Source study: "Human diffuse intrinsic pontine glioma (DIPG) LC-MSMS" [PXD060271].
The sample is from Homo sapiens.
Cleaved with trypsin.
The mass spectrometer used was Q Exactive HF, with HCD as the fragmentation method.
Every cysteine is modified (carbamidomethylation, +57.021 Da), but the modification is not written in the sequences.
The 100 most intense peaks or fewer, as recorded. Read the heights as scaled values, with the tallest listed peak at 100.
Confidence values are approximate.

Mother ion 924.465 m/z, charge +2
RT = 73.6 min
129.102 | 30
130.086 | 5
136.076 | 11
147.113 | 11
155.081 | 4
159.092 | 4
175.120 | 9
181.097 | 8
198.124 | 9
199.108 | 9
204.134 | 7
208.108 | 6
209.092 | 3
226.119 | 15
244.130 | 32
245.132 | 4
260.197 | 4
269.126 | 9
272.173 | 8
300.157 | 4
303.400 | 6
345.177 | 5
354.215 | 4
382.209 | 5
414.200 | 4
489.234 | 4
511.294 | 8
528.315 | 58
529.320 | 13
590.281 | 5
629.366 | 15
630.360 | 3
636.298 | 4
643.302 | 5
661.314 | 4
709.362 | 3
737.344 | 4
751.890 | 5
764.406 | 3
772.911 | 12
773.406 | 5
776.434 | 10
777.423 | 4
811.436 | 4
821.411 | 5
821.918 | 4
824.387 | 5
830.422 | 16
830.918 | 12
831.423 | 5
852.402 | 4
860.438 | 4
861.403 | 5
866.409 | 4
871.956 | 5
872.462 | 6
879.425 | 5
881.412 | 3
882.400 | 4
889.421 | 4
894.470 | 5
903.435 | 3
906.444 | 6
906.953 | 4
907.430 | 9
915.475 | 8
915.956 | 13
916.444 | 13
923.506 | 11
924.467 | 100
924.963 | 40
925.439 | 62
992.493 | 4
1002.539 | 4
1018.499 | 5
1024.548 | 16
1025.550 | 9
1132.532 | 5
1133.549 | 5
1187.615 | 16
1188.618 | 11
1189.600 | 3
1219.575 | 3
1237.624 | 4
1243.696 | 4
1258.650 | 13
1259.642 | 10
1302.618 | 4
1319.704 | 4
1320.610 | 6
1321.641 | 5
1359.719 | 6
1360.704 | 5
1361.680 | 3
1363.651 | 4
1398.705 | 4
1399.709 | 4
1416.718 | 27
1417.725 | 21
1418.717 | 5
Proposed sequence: STN[Deamidated]KGTAYTFFTPGNLK
Confidence in the match: 0.99
Also possible: none
Modified residues: deamidation on N3 | Bonds covered: 12 of 16 | Protein match: Probable ATP-dependent RNA helicase DDX17 (DDX17, Q92841) | Neutral mass: 1846.915 Da | Order taken from the database: S1-T2, T9-F10, P13-N15
Assigned peaks: y(1)-H2O 129.102; y(1)-NH3 130.086; imm(Y) 136.076; y(1) 147.113; int(PG) 155.081; int(TP-H2O) 181.097; int(TP) 199.108; int(N[Deamidated]K) 244.130; int(N[Deamidated]K) 13C 245.132; y(2) 260.197; int(PGN) 269.126; int(TN[Deamidated]K) 345.177; int(PGNL) 382.209; b(4)-H2O 414.200; b(5) 489.234; y(5)-NH3 511.294; y(5) 528.315; y(5) 13C 529.320; b(6) 590.281; y(6) 629.366; b(7)-H2O 643.302; b(7) 661.314; y(14)-NH3²⁺ 764.406; y(14)²⁺ 772.911; y(7) 776.434; y(15)-H2O²⁺ 821.411; y(15)-H2O²⁺ 13C 821.918; b(8) 824.387; y(15)²⁺ 830.422; y(15)²⁺ 13C 830.918; y(15)²⁺ 13C2 831.423; y(16)-H2O²⁺ 871.956; y(16)-H2O²⁺ 13C 872.462; b(9)-H2O 907.430; precursor-NH3²⁺ 915.956; precursor²⁺ 924.467; precursor²⁺ 13C 924.963; y(9) 1024.548; y(9) 13C 1025.550; y(10) 1187.615; y(10) 13C 1188.618; b(11) 1219.575; y(11) 1258.650; y(11) 13C 1259.642; b(12)-H2O 1302.618; b(12) 1320.610; y(12) 1359.719; y(13)-H2O 1398.705; y(13)-H2O 13C 1399.709; y(13) 1416.718; y(13) 13C 1417.725; y(13) 13C2 1418.717